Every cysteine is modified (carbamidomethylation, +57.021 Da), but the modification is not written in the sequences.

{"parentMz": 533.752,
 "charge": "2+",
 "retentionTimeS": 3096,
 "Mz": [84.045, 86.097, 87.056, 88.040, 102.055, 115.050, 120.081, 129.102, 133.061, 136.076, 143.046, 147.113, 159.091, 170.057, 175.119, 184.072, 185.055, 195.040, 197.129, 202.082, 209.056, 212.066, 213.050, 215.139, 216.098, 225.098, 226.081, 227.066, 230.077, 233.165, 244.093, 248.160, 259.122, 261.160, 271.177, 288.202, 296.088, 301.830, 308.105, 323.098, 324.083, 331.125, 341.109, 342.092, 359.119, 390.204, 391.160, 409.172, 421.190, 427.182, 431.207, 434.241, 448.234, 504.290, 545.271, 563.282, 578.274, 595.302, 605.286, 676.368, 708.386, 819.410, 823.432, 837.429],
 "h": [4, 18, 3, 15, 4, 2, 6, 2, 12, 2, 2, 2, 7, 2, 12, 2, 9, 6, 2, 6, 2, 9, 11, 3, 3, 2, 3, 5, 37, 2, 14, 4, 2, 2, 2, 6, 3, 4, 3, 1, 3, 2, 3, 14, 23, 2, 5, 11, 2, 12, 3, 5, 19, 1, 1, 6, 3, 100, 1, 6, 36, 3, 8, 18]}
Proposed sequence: DNEIFCIR
Conf.: 99%
Modifications: only the fixed ones; Monoisotopic mass: 1065.4913 Da; Share of listed intensity explained: 74%; Backbone bonds with an ion: 6 of 7; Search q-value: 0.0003; Species: Sordaria macrospora; Neutral mass: 1065.489 Da; Order not shown by the fragments: D1-N2
Ions assigned: 595.30 y4+, 230.08 b2+, 708.39 y5+, 359.12 b3+, 448.23 y3+, 86.10 imm L/I, 837.43 y6+, 88.04 a1+, 342.09 b3-NH3+, 244.09 int(NE), 175.12 y1+, 213.05 b2-NH3+, 212.07 b2-H2O+, 202.08 a2+, 120.08 imm F, 288.20 y2+, 102.06 imm E, 84.05 imm E-H2O, 578.27 y4-NH3+, 308.11 int(FC), 431.21 y3-NH3+, 341.11 b3-H2O+, 819.41 y6-H2O+, 226.08 int(NE-H2O), 87.06 imm N, 216.10 int(NE-CO), 271.18 y2-NH3+, 331.13 a3+, 421.19 int(IFC), 261.16 int(IF), 233.17 int(IF-CO), 390.20 int(EIF)

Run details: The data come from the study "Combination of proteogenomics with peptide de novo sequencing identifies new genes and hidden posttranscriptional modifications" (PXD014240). The biological source of the sample is Sordaria macrospora. Experimental condition: strain: R19027 (wild type); genotype: wild type; genome: PRJNA391581; material: mycelium; time: 7 days; medium: BMM liquid medium; method: trypsin digestion, pH 8. Protease used: trypsin.